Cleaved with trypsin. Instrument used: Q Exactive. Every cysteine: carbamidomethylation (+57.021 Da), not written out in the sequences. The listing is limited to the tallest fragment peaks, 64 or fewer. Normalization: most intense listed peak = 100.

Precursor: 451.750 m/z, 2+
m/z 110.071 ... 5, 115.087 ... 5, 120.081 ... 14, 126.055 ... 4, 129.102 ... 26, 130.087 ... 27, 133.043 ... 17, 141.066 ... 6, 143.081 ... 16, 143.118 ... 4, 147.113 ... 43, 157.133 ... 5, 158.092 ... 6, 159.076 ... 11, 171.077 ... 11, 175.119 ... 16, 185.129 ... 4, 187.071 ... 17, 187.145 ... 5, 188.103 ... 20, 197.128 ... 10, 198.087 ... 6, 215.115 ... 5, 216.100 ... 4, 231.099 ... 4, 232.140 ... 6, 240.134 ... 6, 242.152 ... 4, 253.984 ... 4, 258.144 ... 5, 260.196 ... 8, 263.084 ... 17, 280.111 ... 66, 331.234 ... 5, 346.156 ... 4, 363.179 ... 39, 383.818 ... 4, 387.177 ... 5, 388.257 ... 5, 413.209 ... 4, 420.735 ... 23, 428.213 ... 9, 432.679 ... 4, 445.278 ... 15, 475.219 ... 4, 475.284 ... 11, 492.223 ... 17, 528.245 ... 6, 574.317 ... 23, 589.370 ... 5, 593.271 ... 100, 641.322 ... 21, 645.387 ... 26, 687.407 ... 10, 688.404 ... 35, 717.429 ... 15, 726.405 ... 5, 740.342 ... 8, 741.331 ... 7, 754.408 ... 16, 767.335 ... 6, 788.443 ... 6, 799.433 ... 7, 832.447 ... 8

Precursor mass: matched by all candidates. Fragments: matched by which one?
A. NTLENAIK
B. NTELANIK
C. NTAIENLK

A

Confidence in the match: 99%
Annotation: [(147.113, "y1 +K"), (260.196, "y2 +I"), (331.234, "y3 +A"), (445.278, "y4 +N"), (574.317, "y5 +E"), (687.407, "y6 +L"), (788.443, "y7 +T"), (216.100, "b2 +NT"), (129.102, "y1-H2O"), (130.087, "y1-NH3"), (198.087, "b2-H2O"), (188.103, "a2")]
Probable co-eluting peptide: CFTEMGR (2+), giving y1 175.119, y2 232.140, y3 363.179, y4 492.223, y5 593.271, y6 740.342